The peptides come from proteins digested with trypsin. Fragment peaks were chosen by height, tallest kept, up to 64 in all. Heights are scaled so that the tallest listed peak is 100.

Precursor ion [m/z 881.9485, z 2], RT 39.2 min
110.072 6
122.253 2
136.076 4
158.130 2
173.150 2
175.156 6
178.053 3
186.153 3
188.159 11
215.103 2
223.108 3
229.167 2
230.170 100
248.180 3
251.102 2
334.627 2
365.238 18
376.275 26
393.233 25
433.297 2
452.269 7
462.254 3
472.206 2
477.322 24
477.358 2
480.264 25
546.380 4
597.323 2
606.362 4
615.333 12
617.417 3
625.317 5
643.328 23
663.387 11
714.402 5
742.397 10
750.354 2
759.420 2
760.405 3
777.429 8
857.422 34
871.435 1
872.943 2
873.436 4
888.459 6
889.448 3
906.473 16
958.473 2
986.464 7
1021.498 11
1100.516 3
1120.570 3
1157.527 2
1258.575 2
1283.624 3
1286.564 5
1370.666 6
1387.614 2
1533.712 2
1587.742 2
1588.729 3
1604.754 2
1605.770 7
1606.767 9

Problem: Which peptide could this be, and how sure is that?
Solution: (+229.16)-YSYVDENGETK(+229.16) (confidence 99%)

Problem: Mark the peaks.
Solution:
* 136.08 = imm Y
* 215.10 = VD internal
* 223.11 = SY-CO internal
* 230.17 = whole tag
* 251.10 = SY internal
* 365.24 = a1
* 376.28 = y1
* 393.23 = b1
* 452.27 = a2
* 462.25 = b2-H2O
* 477.32 = y2
* 480.26 = b2
* 606.36 = y3
* 615.33 = a3
* 625.32 = b3-H2O
* 643.33 = b3
* 663.39 = y4
* 714.40 = a4
* 742.40 = b4
* 759.42 = y5-H2O
* 760.41 = y5-NH3
* 777.43 = y5
* 857.42 = b5
* 872.94 = precursor-H2O²⁺
* 873.44 = precursor-NH3²⁺
* 888.46 = y6-H2O
* 889.45 = y6-NH3
* 906.47 = y6
* 958.47 = a6
* 986.46 = b6
* 1021.50 = y7
* 1100.52 = b7
* 1120.57 = y8
* 1157.53 = b8
* 1258.58 = a9
* 1283.62 = y9
* 1286.56 = b9
* 1370.67 = y10
* 1387.61 = b10

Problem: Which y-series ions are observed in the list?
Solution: y1, y2, y3, y4, y5, y6, y7, y8, y9 and y10.

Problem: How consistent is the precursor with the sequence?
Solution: Taking 881.9486 as the calculated m/z, the error equals -0.1 ppm.